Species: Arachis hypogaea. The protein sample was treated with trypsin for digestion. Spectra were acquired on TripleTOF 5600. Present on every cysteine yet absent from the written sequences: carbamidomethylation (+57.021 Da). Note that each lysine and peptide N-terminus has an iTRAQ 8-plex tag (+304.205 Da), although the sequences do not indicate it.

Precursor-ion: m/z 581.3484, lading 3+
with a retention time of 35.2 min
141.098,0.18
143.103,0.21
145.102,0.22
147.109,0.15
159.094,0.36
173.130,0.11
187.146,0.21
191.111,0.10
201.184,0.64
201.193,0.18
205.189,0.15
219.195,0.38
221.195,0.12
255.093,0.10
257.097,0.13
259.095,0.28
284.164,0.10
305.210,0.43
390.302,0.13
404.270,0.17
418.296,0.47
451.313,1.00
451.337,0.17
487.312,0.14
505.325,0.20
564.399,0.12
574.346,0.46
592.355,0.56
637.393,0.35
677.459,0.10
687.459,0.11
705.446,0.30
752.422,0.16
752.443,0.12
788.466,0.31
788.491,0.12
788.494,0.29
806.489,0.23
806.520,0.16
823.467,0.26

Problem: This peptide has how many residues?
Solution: Length: 10 residues.

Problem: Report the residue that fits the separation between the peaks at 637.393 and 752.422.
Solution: The two peaks differ by 115.029; this matches aspartate (D), residue mass 115.027.

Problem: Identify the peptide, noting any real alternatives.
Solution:
* LSSITIADWK | 0.99

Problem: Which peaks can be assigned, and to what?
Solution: 451.31: y1; 592.36: b3; 418.30: b1; 574.35: b3-H2O; 305.21: whole tag; 159.09: imm W; 637.39: y2; 705.45: b4; 823.47: y4; 806.49: b5; 505.33: b2; 752.42: y3; 487.31: b2-H2O; 390.30: a1; 788.49: b5-H2O

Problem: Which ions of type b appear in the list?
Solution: b1, b2, b3, b4 and b5.